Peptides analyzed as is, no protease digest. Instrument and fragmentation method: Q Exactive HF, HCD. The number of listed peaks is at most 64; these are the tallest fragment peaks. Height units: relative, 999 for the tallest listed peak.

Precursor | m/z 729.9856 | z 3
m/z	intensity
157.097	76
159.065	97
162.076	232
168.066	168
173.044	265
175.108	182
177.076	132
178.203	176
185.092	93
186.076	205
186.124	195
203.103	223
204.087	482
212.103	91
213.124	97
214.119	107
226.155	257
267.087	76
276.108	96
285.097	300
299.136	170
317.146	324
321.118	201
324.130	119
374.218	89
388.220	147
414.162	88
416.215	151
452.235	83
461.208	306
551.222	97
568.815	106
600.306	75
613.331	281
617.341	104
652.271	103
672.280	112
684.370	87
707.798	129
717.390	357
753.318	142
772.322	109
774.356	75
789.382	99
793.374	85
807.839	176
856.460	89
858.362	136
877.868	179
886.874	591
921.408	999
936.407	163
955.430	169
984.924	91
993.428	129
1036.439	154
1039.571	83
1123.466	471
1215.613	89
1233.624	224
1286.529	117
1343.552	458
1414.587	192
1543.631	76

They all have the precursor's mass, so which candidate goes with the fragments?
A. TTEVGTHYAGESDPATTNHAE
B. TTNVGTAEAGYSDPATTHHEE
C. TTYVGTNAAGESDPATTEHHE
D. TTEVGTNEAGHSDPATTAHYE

Option B. Count the b and y ions that match: 3 for A, 23 for B, 9 for C and 2 for D.

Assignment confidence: 0.99
Annotated peaks: 157.097 int VG | 175.108 a2+ | 185.092 b2-H2O+ | 186.124 int NV-CO | 203.103 b2+ | 214.119 int NV | 299.136 b3-H2O+ | 317.146 b3+ | 388.220 a4+ | 414.162 y3+ | 416.215 b4+ | 461.208 y8++ | 551.222 y4+ | 652.271 y5+ | 672.280 y12++ | 707.798 y13++ | 753.318 y6+ | 772.322 y14++ | 807.839 y15++ | 858.362 y16++ | 877.868 y17-H2O++ | 886.874 y17++ | 921.408 y8+ | 936.407 y18++ | 984.924 y19-NH3++ | 993.428 y19++ | 1036.439 y9+ | 1123.466 y10+ | 1286.529 y11+ | 1343.552 y12+ | 1414.587 y13+ | 1543.631 y14+